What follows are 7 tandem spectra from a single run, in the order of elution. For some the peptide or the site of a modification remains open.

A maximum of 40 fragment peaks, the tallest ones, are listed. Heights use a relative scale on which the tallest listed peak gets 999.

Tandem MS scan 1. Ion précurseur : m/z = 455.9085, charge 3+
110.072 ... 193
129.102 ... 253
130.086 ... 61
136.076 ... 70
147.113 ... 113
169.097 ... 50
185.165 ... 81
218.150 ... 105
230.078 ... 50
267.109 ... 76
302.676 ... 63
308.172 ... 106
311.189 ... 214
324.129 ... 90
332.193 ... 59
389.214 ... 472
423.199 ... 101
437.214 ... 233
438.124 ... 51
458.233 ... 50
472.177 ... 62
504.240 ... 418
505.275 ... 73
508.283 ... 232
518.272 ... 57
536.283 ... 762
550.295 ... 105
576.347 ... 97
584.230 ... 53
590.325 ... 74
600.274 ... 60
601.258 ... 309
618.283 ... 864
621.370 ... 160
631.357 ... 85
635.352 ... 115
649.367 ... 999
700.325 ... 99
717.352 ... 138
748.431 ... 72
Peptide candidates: {"LGHEVLVNN(+0.98)GNAK": "98%"}
Modifications: deamidation on N9
Molecular formula: C58H96N18O20
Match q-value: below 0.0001
Stretches of unproven order: L1-H3
Ion assignments: 649.367 b6, 618.283 y6, 536.283 b5, 389.214 y4, 504.240 y5, 601.258 y6-NH3, 129.102 y1-H2O, 437.214 b4, 110.072 H immonium, 621.370 a6, 717.352 y7, 147.113 y1, 308.172 b3, 218.150 y2, 423.199 int(GHEV), 700.325 y7-NH3, 324.129 int(GHE), 631.357 b6-H2O, 267.109 int(HE), 748.431 b7, 130.086 y1-NH3, 332.193 y3, 518.272 b5-H2O, 230.078 int(NN(+0.98))

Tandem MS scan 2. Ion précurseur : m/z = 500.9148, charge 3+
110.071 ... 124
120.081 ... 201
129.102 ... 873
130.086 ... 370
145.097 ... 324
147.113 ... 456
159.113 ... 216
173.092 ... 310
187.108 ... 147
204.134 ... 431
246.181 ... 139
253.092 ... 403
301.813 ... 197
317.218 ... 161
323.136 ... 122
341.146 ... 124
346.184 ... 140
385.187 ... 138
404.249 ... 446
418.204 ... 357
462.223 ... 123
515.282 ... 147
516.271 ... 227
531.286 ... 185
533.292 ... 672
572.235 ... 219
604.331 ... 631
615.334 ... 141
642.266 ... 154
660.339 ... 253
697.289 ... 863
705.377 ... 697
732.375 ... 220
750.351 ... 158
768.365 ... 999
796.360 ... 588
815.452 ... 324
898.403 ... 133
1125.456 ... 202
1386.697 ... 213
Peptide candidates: {"D(-18.01)DGVRDGVTAESLGK": "30%", "DD(-18.01)GVRDGVTAESLGK": "30%", "DDGVRD(-18.01)GVTAESLGK": "30%", "something else": "10%"}
Localization is not certain.
Ion assignments (top candidate): 768.365 a8, 129.102 y1-H2O, 697.289 b7, 705.377 y7, 533.292 y5, 604.331 y6, 796.360 b8, 147.113 y1, 404.249 y4, 204.134 y2, 130.086 y1-NH3, 145.097 int(TA-CO), 173.092 int(TA), 516.271 y5-NH3, 159.113 y3^2, 1386.697 y14-NH3, 317.218 y3, 187.108 y2-NH3, 515.282 y5-H2O

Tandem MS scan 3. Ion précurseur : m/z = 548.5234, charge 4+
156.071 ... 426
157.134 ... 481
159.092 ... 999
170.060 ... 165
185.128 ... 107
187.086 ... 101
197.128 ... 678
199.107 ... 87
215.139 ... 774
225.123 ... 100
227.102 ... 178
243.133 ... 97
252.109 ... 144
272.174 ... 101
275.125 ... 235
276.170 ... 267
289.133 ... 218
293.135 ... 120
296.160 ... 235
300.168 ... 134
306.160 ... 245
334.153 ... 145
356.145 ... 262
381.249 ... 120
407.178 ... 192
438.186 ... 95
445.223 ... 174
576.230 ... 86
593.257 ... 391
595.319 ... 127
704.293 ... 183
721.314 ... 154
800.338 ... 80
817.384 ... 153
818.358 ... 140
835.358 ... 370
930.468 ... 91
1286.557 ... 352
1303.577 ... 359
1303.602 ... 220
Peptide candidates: {"EIALWFKPEELNQWNHH": "90%"}
Modifications: none
Molecular formula: C103H143N27O27
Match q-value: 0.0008
Stretches of unproven order: E1-I2, A3-K7, P8-L11
Ion assignments: 159.092 W immonium, 215.139 a2, 157.134 int(IA-CO), 593.257 y4, 835.358 y6, 1303.577 y10, 1286.557 y10-NH3, 276.170 int(FK), 356.145 int(PEE), 306.160 int(WF-CO), 275.125 y2-H2O, 296.160 b3-H2O, 407.178 y3, 704.293 y5-NH3, 227.102 int(PE), 721.314 y5, 334.153 int(WF), 252.109 int(NH), 300.168 int(LW), 595.319 b5-H2O, 293.135 y2, 185.128 int(IA), 272.174 int(LW-CO), 225.123 b2-H2O, 243.133 b2, 438.186 int(WNH), 199.107 int(PE-CO), 576.230 y4-NH3

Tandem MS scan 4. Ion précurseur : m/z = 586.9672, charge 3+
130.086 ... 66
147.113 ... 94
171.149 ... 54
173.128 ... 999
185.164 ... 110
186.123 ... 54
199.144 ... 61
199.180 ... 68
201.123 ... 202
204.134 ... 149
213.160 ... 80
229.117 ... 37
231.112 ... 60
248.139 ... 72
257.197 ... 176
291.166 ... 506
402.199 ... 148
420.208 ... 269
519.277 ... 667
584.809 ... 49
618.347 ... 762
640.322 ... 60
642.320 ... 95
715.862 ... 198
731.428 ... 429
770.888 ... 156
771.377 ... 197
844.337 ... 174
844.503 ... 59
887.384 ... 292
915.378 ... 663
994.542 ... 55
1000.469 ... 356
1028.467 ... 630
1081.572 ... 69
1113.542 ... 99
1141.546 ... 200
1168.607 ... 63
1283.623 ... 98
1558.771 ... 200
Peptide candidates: no confident match

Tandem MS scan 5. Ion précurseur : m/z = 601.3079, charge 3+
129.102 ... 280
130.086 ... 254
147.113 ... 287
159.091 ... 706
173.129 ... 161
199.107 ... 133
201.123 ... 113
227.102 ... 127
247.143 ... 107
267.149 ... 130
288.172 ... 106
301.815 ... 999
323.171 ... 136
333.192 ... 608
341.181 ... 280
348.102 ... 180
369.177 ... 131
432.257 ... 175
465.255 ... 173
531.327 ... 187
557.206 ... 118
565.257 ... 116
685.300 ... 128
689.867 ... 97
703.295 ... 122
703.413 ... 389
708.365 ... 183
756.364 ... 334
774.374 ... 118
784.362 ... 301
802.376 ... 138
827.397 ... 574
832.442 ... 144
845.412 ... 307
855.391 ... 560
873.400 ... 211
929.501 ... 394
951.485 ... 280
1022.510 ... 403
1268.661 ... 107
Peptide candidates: unidentified

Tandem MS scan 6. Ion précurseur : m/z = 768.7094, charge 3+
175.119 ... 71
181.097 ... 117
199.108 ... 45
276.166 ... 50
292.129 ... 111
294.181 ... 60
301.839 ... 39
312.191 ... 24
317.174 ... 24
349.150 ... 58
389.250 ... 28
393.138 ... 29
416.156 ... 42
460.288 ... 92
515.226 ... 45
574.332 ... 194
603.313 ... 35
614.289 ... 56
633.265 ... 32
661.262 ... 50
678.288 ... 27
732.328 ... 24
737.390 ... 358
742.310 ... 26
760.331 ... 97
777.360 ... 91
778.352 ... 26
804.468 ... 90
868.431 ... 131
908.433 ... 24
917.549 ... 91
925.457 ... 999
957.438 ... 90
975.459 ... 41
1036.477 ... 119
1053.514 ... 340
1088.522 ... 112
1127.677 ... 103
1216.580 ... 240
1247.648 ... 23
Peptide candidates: {"YN(+0.98)NWVVPTIYQGMYNAITR": "55%", "YNN(+0.98)WVVPTIYQGMYNAITR": "45%"}
Localization is not certain.
Ion assignments (top candidate): 925.457 y8, 737.390 y6, 1053.514 y9, 1216.580 y10, 574.332 y5, 868.431 y7, 1036.477 y9-NH3, 181.097 int(PT-H2O), 292.129 int(YQ), 760.331 b6-NH3, 460.288 y4, 777.360 b6, 957.438 b8-H2O, 175.119 y1, 294.181 int(PTI-H2O), 349.150 int(YQG), 276.166 y2, 661.262 b5-NH3, 199.108 int(PT), 515.226 int(N(+0.98)NWV), 416.156 int(N(+0.98)NW), 975.459 b8, 603.313 int(PTIYQ), 393.138 b3, 389.250 y3, 678.288 b5, 908.433 y8-NH3, 312.191 int(PTI)

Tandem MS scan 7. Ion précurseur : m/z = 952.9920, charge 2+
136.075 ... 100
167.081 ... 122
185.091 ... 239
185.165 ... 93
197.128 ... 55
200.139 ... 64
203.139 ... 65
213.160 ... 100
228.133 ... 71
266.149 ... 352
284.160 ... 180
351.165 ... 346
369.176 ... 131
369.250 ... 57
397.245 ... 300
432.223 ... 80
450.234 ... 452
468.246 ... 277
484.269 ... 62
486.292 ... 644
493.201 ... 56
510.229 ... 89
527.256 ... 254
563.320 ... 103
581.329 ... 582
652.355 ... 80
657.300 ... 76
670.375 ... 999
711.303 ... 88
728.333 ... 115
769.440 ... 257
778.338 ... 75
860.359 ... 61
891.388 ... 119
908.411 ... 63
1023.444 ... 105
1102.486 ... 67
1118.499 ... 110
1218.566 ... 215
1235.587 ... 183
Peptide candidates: {"NLNNAFAYDLVPSPSVLA": "90%"}
Modifications: none
Molecular formula: C87H133N21O27
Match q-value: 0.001
Stretches of unproven order: N1-L2, N3-A5, F6-Y8, P12-S13, P14-V16, L17-A18
Ion assignments: 670.375 y7, 486.292 y5, 581.329 int(PSPSVL), 266.149 int(VPS-H2O), 468.246 int(PSPSV), 769.440 y8, 527.256 b5, 185.091 int(PS), 1218.566 b11-NH3, 1235.587 b11, 284.160 int(VPS), 369.176 int(PSPS), 167.081 int(PS-H2O), 891.388 b8-NH3, 728.333 b7-NH3, 1118.499 b10-H2O, 1023.444 b9, 136.075 Y immonium, 213.160 int(LV), 185.165 int(LV-CO), 510.229 b5-NH3, 652.355 y7-H2O, 657.300 b6-NH3, 228.133 b2, 203.139 y2, 200.139 a2, 908.411 b8, 197.128 int(VP)

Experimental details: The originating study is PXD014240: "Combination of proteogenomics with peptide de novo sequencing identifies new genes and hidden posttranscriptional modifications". Taxonomy: Sordaria macrospora. Conditions of this sample: strain: R19027 (wild type); genotype: wild type; genome: PRJNA391581; material: mycelium; time: 7 days; medium: BMM liquid medium; method: trypsin digestion, pH 8. Proteolytic enzyme: trypsin.